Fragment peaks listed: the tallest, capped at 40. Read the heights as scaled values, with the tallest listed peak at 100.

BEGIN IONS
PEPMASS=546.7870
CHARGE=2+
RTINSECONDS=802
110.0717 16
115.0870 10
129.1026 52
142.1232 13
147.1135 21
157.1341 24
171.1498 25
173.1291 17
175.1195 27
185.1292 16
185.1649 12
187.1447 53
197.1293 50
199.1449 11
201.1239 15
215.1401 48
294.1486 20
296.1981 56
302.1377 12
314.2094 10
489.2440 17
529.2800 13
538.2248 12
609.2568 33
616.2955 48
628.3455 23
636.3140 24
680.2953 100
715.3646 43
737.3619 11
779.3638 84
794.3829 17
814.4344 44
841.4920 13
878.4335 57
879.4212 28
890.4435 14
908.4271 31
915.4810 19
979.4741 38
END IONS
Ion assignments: 129.10 -> y(1)-H2O | 147.11 -> y(1) | 171.15 -> int(VV-CO) | 173.13 -> int(TV-CO) | 187.14 -> a(2) | 197.13 -> b(2)-H2O | 199.14 -> int(VV) | 201.12 -> int(TV) | 215.14 -> b(2) | 294.15 -> y(2) | 296.20 -> b(3)-H2O | 314.21 -> b(3) | 538.22 -> y(4) | 609.26 -> y(5) | 616.30 -> y(6)-CH4SO | 680.30 -> y(6) | 715.36 -> y(7)-CH4SO | 779.36 -> y(7) | 814.43 -> y(8)-CH4SO | 878.43 -> y(8) | 915.48 -> y(9)-CH4SO | 979.47 -> y(9)
What it could be:
- ITVVAADEM(+15.99)K, probability 0.99
PTMs: oxidation on M9
Monoisotopic mass: 1091.5533 Da
Mass error: +5.7 ppm
Matched intensity: 73%
Bond coverage: 8 of 9
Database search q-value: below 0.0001
Order taken from the database: D7-E8
Probably mixed in: LANGTFAQDR (2+), giving 175.12 -> y(1) | 185.13 -> b(2) | 489.24 -> y(4) | 636.31 -> y(5) | 737.36 -> y(6) | 794.38 -> y(7) | 908.43 -> y(8)

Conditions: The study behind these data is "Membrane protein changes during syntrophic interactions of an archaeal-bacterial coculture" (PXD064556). Species in the dataset: Nitratidesulfovibrio vulgaris str. Hildenborough and Methanococcus maripaludis S2. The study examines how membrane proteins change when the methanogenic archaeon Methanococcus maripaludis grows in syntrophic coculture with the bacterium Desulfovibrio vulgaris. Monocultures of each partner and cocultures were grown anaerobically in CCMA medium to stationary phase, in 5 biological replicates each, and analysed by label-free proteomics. Protein digestion was performed with trypsin. Fragmentation by HCD; spectra measured on Orbitrap Exploris 480.